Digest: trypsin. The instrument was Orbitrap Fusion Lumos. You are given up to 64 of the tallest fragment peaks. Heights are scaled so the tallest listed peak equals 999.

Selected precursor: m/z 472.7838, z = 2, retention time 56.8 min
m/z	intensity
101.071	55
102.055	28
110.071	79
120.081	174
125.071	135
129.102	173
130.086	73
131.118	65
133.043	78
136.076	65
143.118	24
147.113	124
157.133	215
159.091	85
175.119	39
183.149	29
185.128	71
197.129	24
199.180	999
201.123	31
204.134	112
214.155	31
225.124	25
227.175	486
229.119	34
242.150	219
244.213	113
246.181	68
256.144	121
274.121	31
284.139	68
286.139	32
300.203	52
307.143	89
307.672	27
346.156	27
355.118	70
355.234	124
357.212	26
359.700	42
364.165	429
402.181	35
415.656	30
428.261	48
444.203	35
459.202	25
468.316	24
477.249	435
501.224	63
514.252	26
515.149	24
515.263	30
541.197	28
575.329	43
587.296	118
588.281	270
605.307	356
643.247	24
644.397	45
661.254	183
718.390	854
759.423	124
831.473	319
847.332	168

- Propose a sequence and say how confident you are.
  ILIQLC[+57.0215]GK 0.99

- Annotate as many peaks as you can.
  imm(Q): 101.071
y_1-H2O: 129.102
y_1-NH3: 130.086
imm(C(cam)): 133.043
y_1: 147.113
a_2: 199.180
y_2: 204.134
internal IQ-CO: 214.155
b_2: 227.175
internal IQ: 242.150
internal LC[+57.0215]: 274.121
y_3-H2O: 346.156
internal LIQ: 355.234
y_6(2+): 359.700
y_3: 364.165
internal QLC[+57.0215]: 402.181
internal QLC[+57.0215]G: 459.202
b_4: 468.316
y_4: 477.249
internal IQLC[+57.0215]: 515.263
y_5-NH3: 588.281
y_5: 605.307
y_6: 718.390
y_7: 831.473

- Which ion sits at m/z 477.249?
  The peak at m/z 477.249 is y_4: the last 4 residues (LCGK), charge 1+.

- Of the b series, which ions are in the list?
  b2 and b4.